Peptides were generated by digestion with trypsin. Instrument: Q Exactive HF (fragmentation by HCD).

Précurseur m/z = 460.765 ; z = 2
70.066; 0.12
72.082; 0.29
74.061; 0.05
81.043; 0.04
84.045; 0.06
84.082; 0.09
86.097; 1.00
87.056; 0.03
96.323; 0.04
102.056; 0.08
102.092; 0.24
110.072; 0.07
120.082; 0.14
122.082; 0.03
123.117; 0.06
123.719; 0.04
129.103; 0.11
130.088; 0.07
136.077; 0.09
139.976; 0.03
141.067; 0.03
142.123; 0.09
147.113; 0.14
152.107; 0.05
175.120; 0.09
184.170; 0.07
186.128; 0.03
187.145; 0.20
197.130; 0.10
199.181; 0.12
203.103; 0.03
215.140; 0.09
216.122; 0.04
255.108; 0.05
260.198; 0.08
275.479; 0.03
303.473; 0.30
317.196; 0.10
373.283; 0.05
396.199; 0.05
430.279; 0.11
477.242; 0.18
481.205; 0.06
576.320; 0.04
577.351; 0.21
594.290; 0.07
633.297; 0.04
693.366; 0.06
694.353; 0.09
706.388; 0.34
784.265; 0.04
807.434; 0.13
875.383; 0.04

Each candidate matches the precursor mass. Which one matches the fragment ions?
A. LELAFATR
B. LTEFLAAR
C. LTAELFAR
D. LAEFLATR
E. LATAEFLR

B
Matched b and y ions per candidate: 2 for A, 7 for B, 4 for C, 2 for D and 2 for E.

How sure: 99%
Fragment matches: 74.061 is immonium T, 84.045 is immonium E-H2O, 86.097 is immonium L/I, 102.056 is immonium E, 120.082 is immonium F, 175.120 is y1, 187.145 is a2, 197.130 is b2-H2O, 215.140 is b2, 317.196 is y3, 430.279 is y4, 577.351 is y5, 706.388 is y6, 807.434 is y7